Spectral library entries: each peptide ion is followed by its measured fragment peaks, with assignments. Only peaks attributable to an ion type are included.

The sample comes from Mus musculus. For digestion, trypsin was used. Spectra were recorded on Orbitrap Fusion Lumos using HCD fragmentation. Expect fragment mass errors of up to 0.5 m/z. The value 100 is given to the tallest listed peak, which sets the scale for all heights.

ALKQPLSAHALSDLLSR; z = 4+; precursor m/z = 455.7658
167.12 35 b2-18
175.06 59 y1
262.18 72 y2
357.24 13 y3-18
375.29 78 y3
376.33 19 y3 iso1
423.31 16 b4-18
441.30 39 b4
488.38 26 y4
506.38 24 y9^2
585.49 100 y11^2
666.99 84 b13^2
690.41 23 y6
720.41 8 b7-18
803.51 14 y7
804.40 8 y7 iso1
874.44 23 y8
918.62 5 a9
1169.63 3 y11
Probability correct: 0.99

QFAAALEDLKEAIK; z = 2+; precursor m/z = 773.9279
129.09 100 y1-18
147.12 71 y1
248.15 54 a2
258.17 46 b2-18
276.17 56 b2
329.32 33 b3-18
330.19 64 b3-17
331.25 26 y3
347.19 53 b3
400.28 25 b4-18
401.25 74 b4-17
402.22 25 b4-17 iso1
460.35 25 y4
472.24 52 b5-17
565.46 20 y10^2
574.39 23 a6
584.47 20 b6-18
588.36 21 y5
602.44 49 b6
713.41 56 b7-18
816.53 33 y7
828.45 29 b8-18
941.46 31 b9-18
942.43 37 b9-17
945.49 53 y8
1058.63 46 y9
1129.67 46 y10
1200.67 40 y11
1201.68 36 y11 iso1
1271.76 32 y12
Probability correct: 0.99

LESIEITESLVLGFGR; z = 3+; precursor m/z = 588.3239
175.11 12 y1
215.11 32 a2
232.15 8 y2
243.13 24 b2
312.18 9 b3-18
330.16 16 b3
379.19 17 y3
380.23 5 y3 iso1
436.24 100 y4
437.22 24 y4 iso1
443.12 8 b4
458.18 7 b8^2
549.30 85 y5
550.29 30 y5 iso1
572.28 14 b5
648.41 38 y6
649.39 14 y6 iso1
667.36 9 b6-18
685.36 12 b6
761.43 12 y7
768.42 8 b7-18
786.41 6 b7
897.49 4 b8-18
977.63 7 y9
1002.57 3 b9
1060.48 2 y10-18
1078.62 7 y10
1097.65 3 b10-18
Probability correct: 0.99

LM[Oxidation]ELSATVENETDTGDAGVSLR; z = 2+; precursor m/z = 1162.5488
175.15 58 y1
261.21 80 b2
375.28 39 y3
390.14 100 b3
503.36 36 b4
602.44 69 y6
774.36 34 y8
875.38 57 y9
990.62 51 y10 or b9
1091.69 39 y11
1334.64 61 y13
1335.66 41 y13 iso1
1463.79 93 y14
1464.76 51 y14 iso1
1663.81 37 y16
Probability correct: 0.99